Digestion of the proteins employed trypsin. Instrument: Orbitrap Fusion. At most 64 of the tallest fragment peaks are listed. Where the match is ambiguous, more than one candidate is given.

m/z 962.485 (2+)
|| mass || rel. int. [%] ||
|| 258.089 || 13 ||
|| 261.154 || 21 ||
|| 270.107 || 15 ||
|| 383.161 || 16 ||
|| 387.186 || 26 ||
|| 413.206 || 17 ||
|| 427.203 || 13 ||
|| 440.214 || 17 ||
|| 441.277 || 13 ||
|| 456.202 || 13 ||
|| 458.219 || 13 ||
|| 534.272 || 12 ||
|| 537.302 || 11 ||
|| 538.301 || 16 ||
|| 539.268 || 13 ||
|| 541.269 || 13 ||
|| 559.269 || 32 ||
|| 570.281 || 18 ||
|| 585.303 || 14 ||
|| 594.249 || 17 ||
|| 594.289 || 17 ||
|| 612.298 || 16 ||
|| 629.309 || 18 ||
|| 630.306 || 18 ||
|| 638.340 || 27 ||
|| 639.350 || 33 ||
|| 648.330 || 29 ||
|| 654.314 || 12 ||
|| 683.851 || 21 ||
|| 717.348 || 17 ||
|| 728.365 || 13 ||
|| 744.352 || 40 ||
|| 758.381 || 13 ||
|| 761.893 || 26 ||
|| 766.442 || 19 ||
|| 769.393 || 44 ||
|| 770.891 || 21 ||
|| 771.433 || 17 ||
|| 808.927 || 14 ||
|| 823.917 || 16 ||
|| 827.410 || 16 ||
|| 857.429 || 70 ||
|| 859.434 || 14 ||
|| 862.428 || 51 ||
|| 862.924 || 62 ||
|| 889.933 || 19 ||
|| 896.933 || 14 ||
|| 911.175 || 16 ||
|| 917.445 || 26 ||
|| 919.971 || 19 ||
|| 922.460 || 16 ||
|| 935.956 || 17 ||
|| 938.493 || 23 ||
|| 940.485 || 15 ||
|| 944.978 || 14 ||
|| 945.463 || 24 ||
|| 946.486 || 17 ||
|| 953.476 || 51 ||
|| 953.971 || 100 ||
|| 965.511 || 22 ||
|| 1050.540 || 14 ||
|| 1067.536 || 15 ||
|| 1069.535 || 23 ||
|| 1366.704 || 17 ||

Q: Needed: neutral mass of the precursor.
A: Result 1922.955 Da; calc: (m/z − 1.00728) × 2.

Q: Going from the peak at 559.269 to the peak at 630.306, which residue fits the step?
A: A residue mass of 71.037, that of alanine (A), matches the observed gap of 71.037.

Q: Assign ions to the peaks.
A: 261.154 [y(2)], 537.302 [y(4)], 638.340 [y(5)], 766.442 [y(6)], 938.493 [y(8)], 1067.536 [y(9)], 534.272 [y(9)++], 769.393 [y(14)++], 862.428 [y(16)++], 387.186 [b(4)], 458.219 [b(5)], 559.269 [b(6)], 630.306 [b(7)], 744.352 [b(8)], 857.429 [b(9)], 440.214 [b(5)-H2O], 612.298 [b(7)-H2O], 953.476 [p-H2O++], 953.971 [p-NH3++], 862.924 [y(16)++ M+1]

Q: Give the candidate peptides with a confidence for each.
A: SLADATANLEGN[+0.9840]KTYLNK (98%)